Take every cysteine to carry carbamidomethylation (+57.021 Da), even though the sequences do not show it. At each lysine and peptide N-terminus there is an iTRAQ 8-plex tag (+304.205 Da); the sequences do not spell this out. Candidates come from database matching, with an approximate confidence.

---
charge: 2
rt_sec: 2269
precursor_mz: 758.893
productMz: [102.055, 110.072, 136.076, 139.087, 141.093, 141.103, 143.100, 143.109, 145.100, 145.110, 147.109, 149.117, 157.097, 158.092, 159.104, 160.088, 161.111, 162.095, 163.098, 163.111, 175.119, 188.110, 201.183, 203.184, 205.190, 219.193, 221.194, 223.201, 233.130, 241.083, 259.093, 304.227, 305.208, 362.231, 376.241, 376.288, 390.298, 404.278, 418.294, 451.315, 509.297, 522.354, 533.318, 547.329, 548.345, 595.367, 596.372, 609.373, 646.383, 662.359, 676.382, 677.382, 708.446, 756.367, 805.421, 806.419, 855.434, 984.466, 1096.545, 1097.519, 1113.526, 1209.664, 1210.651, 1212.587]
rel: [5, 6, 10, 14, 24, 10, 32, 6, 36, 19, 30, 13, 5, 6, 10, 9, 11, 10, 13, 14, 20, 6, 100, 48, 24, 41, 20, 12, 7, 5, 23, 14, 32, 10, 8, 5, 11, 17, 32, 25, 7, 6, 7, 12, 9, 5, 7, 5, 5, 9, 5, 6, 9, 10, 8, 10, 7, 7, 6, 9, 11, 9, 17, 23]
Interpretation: VEEVGPYTYR
How sure: 90%
PTMs: only the fixed ones | Chemical formula: C62[13C]7H105N16[15N]O21 | Intensity explained: 15% | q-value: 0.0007 | Protein: Lysosome membrane protein 2 (SCARB2, Q14108) | Protein positions: 83-92 | Organism: Homo sapiens | Neutral mass: 1515.771 Da
Labelled peaks:
| m/z | ion |
|---|---|
| 102.055 | Imm-E |
| 136.076 | Imm-Y |
| 158.092 | y1-NH3 |
| 175.119 | y1 |
| 305.208 | whole tag |
| 376.288 | a1 |
| 404.278 | b1 |
| 533.318 | b2 |
| 662.359 | b3 |
| 756.367 | y6 |
| 855.434 | y7 |
| 984.466 | y8 |
| 1113.526 | y9 |

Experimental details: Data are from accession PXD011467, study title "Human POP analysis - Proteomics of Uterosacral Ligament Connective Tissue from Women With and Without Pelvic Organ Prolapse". Material from Homo sapiens was analysed. Sample details: material: uterosacral ligament connective tissue. The digest was prepared with trypsin. The peptides were measured on Q Exactive.